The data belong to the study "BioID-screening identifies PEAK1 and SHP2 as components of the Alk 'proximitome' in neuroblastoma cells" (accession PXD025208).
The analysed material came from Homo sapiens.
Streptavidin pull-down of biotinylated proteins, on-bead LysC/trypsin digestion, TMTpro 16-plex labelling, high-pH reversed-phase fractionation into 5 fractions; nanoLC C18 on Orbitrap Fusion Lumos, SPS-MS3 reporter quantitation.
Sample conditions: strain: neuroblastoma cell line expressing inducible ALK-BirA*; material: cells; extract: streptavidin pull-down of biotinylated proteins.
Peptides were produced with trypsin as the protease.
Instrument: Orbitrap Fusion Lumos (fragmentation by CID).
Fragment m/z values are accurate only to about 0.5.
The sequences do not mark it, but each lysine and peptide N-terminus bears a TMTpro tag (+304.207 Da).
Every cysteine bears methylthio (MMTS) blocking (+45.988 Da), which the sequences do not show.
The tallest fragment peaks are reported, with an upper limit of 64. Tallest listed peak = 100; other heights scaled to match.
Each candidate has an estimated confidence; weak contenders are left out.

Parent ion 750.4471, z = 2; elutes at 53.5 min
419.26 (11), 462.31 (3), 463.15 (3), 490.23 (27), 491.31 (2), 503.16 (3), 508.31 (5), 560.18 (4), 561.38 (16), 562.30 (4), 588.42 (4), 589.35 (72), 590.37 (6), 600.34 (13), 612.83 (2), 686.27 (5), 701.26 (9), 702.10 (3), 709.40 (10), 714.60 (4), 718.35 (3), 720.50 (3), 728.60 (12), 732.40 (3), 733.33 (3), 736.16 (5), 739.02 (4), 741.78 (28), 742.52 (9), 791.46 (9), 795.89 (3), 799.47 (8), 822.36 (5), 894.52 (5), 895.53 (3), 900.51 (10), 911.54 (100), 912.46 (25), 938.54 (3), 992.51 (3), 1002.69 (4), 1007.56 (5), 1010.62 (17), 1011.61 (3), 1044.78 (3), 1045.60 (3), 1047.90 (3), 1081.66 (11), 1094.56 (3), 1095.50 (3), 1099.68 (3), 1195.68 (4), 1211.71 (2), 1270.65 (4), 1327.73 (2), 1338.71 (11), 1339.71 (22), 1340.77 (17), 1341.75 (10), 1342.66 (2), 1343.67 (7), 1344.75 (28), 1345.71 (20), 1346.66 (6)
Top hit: NAVPITPTLNR
Estimated confidence: very strong, 99%
Monoisotopic mass: 1498.8792 Da; Mass error: +0.3 ppm; Intensity explained: 56%; Bonds covered: 8 of 10; Stretches of unproven order: T8-L9, N10-R11
Fragment assignments:
y4	503.16
y5	600.34
y6	701.26
y8	911.54
y9	1010.62
y10	1081.66
b1	419.26
b2	490.23
b3	589.35
b4	686.27
b5	799.47
b6	900.51
b9	1211.71
y8-NH3	894.52
y9-H2O	992.51
a2	462.31
a3	561.38
b2+i	491.31
b3+i	590.37
y6+i	702.10
y8-NH3+i	895.53
y8+i	912.46
y9+i	1011.61